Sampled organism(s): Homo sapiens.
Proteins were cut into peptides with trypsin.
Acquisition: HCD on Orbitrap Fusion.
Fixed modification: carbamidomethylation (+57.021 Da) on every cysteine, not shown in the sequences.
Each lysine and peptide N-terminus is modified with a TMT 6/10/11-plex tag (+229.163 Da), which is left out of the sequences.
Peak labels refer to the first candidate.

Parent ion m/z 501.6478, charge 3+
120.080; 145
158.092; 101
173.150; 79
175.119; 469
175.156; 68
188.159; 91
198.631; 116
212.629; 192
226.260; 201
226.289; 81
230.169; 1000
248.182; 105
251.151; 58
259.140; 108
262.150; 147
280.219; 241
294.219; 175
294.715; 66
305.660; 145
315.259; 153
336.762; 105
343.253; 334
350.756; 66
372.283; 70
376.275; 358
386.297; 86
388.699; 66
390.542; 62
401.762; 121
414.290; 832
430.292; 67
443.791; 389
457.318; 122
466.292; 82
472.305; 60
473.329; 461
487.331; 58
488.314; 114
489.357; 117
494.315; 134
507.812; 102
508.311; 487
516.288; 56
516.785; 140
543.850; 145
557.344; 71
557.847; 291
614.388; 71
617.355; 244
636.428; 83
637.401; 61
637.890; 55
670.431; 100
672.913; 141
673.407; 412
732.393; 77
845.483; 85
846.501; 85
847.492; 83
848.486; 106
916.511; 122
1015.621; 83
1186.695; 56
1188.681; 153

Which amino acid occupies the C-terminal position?
The residue is arginine (R).

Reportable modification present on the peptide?
Nope.

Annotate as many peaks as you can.
y1-NH3 158.09, y1 175.12, cleaved tag 230.17, y2-NH3 259.14, b1 2+ 294.22, b2 2+ 350.76, b4 2+ 443.79, y4 488.31, b5 2+ 508.31, b6 2+ 557.85, b7 2+ 614.39, y5 617.36, y6 732.39, y8 916.51, b5 1015.62

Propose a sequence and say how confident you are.
KLADEVITR
Estimated confidence: firm, 99%
Other candidates: none

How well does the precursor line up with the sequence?
The expected m/z is 501.6484, making the error -1.2 ppm.

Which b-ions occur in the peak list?
b1, b2, b4, b5, b6 and b7.

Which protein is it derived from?
DDB1- and CUL4-associated factor 6 (DCAF6, Q58WW2), residues 800 to 808.